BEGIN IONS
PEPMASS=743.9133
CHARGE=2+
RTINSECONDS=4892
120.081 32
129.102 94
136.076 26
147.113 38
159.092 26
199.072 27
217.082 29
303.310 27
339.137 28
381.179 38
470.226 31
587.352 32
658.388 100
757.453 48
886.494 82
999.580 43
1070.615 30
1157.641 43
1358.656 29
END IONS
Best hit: ESLSALEVAQALQK
Conf.: fairly confident
PTMs: none
Molecular formula: C64H111N17O23
Monoisotopic mass: 1485.8039 Da
Mass error: +5.5 ppm
Cleavages seen: 9 of 13
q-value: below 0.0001
Protein: Glycerate kinase (IGS65_002070, A0AAX1K4J1)
Position in protein: 12-25
Species: Streptococcus mutans
Marked peaks: y1 (147.113) | y5 (587.352) | y6 (658.388) | y7 (757.453) | y8 (886.494) | y9 (999.580) | y10 (1070.615) | y11 (1157.641) | b2 (217.082) | y1-H2O (129.102) | b2-H2O (199.072) | b5-H2O (470.226)

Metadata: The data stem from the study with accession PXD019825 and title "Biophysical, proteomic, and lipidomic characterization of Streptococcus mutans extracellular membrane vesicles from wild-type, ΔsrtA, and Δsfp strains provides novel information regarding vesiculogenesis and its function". The material is from Streptococcus mutans serotype C. The sample: material: cytoplasmic membrane; medium: Terleckyj defined medium; genotype: sfp deletion. Cleaved with trypsin. The measurements were made on Q Exactive HF.